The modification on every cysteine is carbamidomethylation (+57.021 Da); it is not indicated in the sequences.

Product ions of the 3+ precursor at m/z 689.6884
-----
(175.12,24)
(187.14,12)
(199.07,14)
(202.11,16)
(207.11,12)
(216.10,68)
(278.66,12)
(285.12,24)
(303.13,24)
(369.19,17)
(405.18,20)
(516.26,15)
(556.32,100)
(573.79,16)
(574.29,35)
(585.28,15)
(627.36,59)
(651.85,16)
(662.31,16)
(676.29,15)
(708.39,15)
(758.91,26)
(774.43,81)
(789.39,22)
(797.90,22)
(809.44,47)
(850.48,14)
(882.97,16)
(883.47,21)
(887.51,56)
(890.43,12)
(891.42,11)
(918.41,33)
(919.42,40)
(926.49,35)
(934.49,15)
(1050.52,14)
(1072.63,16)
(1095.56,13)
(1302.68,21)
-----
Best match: TNSFTTIDDGKLFAPGNLR - 0.99
Molecular formula: C91H143N25O30
Intensity explained: 65%
Backbone bonds with an ion: 13 of 18
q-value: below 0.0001
From protein: Sedoheptulose-bisphosphatase (SBP, D7FKR0)
Residues whose order the peaks leave open: T1-N2, G10-K11, P15-N17
Explained peaks: 175.12 = y1 | 199.07 = b2-NH3 | 216.10 = b2 | 278.66 = y5^2 | 285.12 = b3-H2O | 303.13 = b3 | 556.32 = y5 | 627.36 = y6 | 651.85 = y12^2 | 708.39 = y13^2 | 758.91 = y14^2 | 774.43 = y7 | 809.44 = y15^2 | 882.97 = y16^2 | 883.47 = y16^2 isotope | 887.51 = y8 | 890.43 = b17^2 | 926.49 = y17^2 | 1072.63 = y10 | 1302.68 = y12

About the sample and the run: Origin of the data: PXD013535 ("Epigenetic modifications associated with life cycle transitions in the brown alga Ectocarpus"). The sample comes from Ectocarpus siliculosus. The enzyme used for digestion was trypsin. Spectra were recorded on Q Exactive HF-X using HCD fragmentation.